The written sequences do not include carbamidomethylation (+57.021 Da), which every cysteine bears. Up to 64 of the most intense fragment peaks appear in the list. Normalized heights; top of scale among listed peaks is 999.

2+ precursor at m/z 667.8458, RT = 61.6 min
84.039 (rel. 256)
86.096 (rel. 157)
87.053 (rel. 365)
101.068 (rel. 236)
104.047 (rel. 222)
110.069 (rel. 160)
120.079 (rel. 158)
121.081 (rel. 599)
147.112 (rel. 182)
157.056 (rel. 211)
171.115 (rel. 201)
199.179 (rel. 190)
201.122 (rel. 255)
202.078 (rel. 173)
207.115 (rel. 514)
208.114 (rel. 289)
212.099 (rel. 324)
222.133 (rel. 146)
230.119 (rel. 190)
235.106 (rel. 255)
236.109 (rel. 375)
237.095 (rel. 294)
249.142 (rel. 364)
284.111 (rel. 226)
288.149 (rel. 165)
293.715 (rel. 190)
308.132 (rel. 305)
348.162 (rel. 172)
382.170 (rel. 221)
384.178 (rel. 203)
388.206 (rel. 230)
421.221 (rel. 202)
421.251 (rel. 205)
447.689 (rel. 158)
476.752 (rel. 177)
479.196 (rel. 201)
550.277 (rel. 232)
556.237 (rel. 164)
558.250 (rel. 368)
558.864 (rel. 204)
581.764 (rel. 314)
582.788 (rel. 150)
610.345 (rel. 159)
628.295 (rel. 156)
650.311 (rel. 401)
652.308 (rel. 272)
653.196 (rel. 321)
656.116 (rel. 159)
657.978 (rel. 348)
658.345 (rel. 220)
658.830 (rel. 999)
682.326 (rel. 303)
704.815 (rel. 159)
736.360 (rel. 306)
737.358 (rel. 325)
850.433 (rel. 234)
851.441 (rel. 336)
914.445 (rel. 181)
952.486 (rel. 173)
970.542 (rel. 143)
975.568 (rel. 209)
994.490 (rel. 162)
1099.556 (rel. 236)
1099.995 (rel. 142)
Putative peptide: none found
Precursor neutral mass: 1333.677 Da

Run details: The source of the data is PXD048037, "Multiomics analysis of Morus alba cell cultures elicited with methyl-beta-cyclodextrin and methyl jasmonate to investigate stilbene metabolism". The sample was sourced from Morus alba. Conditions of this sample: material: suspension culture cells; extract: total protein, phenol extraction, tryptic digest; time: 24 h. The enzyme used for digestion was trypsin. The peptide ions were fragmented by CID; the mass spectrometer was 6550 iFunnel Q-TOF LC/MS.